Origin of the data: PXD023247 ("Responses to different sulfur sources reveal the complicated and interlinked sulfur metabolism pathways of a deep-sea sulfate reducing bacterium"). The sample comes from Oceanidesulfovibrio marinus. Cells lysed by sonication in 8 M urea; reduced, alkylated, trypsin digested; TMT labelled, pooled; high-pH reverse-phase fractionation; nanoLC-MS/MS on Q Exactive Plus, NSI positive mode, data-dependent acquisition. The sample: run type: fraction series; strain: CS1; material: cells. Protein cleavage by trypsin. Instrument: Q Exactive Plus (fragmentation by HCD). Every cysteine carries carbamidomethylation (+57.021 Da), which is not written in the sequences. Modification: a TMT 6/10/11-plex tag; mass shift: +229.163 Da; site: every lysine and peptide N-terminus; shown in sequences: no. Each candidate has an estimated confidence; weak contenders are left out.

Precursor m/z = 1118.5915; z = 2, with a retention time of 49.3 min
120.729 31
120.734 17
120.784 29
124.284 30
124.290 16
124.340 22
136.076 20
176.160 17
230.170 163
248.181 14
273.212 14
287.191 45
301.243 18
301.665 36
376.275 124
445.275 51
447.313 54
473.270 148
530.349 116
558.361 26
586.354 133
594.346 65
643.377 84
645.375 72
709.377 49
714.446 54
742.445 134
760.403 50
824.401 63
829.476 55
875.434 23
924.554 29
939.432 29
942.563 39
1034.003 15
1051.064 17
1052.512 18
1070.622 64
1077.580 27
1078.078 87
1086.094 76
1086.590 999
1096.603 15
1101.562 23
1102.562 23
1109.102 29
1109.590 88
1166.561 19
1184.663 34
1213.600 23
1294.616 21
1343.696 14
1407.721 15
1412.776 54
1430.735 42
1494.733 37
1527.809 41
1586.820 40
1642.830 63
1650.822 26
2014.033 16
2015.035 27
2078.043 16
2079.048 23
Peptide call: GWLGVSIQNLDDDM[Oxidation]AK
Match confidence: firm, 99%
Mods: oxidation on M14
Formula: C92[13C]8H160N22[15N]2O31S
Precursor mass error: +3.3 ppm
Intensity explained: 83%
Backbone bonds with an ion: 15 of 15
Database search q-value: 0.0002
Protein: Probable periplasmic serine endoprotease DegP-like (DQK91_11640, A0A6P1ZI47)
Location: 267-282
Taxon: Oceanidesulfovibrio marinus
Residues the ladder does not order: none
Matched peaks:
120.729 31 n/a
120.734 17 n/a
120.784 29 n/a
124.284 30 n/a
124.290 16 n/a
124.340 22 n/a
136.076 20 n/a
176.160 17 n/a
230.170 163 tag ion
248.181 14 n/a
273.212 14 n/a
287.191 45 b1
301.243 18 n/a
301.665 36 n/a
376.275 124 y1
445.275 51 a2
447.313 54 y2
473.270 148 b2
530.349 116 y3-CH4SO
558.361 26 a3
586.354 133 b3
594.346 65 y3
643.377 84 b4
645.375 72 y4-CH4SO
709.377 49 y4
714.446 54 a5
742.445 134 b5
760.403 50 y5-CH4SO
824.401 63 y5
829.476 55 b6
875.434 23 y6-CH4SO
924.554 29 b7-H2O
939.432 29 y6
942.563 39 b7
1034.003 15 n/a
1051.064 17 n/a
1052.512 18 y7
1070.622 64 b8
1077.580 27 n/a
1078.078 87 n/a
1086.094 76 n/a
1086.590 999 p-CH4SO(2+)
1096.603 15 n/a
1101.562 23 n/a
1102.562 23 y8-CH4SO
1109.102 29 n/a
1109.590 88 p-H2O(2+)
1166.561 19 y8
1184.663 34 b9
1213.600 23 n/a
1294.616 21 y9
1343.696 14 y10-CH4SO
1407.721 15 n/a
1412.776 54 b11
1430.735 42 y11-CH4SO
1494.733 37 y11
1527.809 41 b12
1586.820 40 y13-CH4SO
1642.830 63 b13
1650.822 26 y13
2014.033 16 n/a
2015.035 27 n/a
2078.043 16 n/a
2079.048 23 n/a